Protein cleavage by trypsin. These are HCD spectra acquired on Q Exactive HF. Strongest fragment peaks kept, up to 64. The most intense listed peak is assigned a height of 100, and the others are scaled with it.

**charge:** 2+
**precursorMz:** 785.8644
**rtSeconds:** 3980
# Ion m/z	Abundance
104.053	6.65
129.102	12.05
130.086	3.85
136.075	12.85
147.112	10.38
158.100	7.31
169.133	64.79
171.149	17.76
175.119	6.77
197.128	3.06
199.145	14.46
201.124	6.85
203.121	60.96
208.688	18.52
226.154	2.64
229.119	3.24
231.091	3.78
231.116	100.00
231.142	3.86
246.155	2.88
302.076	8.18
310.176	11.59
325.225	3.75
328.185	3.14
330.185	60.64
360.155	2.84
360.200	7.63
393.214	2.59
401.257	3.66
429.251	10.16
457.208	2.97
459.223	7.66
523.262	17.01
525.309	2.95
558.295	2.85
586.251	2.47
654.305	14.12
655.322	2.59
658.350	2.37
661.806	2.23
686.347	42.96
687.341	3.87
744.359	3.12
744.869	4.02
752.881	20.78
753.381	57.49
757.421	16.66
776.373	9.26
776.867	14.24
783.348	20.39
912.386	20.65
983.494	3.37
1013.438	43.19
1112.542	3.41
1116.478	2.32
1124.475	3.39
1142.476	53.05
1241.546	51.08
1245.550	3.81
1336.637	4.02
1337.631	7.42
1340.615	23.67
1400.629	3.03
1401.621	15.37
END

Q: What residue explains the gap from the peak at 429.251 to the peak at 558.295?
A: Taking the difference yields 129.044, in agreement with glutamate (E), residue mass 129.043.

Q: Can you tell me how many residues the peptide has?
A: Length: 13 residues.

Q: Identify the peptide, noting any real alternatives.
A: MVVVETEEMYNAR
Probability: 0.99

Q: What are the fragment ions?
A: 104.053 [M immonium], 136.075 [Y immonium], 171.149 [int. VV-CO], 175.119 [y1], 199.145 [int. VV], 201.124 [int. VE-CO], 203.121 [a2], 229.119 [int. VE], 231.116 [b2], 246.155 [y2], 310.176 [int. VVE-H2O], 328.185 [int. VVE], 330.185 [b3], 360.200 [y3], 401.257 [a4], 429.251 [b4], 523.262 [y4], 558.295 [b5], 654.305 [y5], 661.806 [y11-H2O++], 776.867 [parent-H2O++], 783.348 [y6], 912.386 [y7], 1013.438 [y8], 1124.475 [y9-H2O], 1142.476 [y9], 1241.546 [y10], 1340.615 [y11]

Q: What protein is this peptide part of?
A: Large ribosomal subunit protein uL30m (At5g55140, A0A178U792), residues 68 to 80.